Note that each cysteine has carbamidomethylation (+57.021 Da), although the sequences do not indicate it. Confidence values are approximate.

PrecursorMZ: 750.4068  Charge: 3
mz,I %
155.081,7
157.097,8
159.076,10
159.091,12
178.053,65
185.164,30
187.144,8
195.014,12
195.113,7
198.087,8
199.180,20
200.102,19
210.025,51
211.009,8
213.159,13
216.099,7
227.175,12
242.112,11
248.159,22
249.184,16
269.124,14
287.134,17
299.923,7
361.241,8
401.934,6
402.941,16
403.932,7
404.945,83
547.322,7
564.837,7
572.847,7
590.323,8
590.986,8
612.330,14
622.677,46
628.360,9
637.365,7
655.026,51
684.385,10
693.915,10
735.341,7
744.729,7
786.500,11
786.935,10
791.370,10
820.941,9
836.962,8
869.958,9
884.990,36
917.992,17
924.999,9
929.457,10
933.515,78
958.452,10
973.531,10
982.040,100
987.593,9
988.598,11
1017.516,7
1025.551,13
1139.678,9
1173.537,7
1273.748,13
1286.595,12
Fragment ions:
786.500,y6+
564.837,y9++
786.935,y13++
884.990,y15++
933.515,y16++
982.040,y17++
1025.551,y18++
200.102,b3+
287.134,b4+
924.999,y16-NH3++
973.531,y17-NH3++
269.124,b4-H2O+
744.729,prec-NH3+++
198.087,int(GAS-H2O)
216.099,int(GAS)
159.091,W immonium
Best hit: AGASPPPVSELDRADAWLLRK 90%
Modified residues: none
Elemental formula: C100H161N29O30
Calculated monoisotopic mass: 2248.1964 Da
Cleavages seen: 7 of 20
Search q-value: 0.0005
Precursor neutral mass: 2248.199 Da

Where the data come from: Organisms in this study: Homo sapiens and Mus musculus. Cleavage enzyme: trypsin. The instrument was Q Exactive.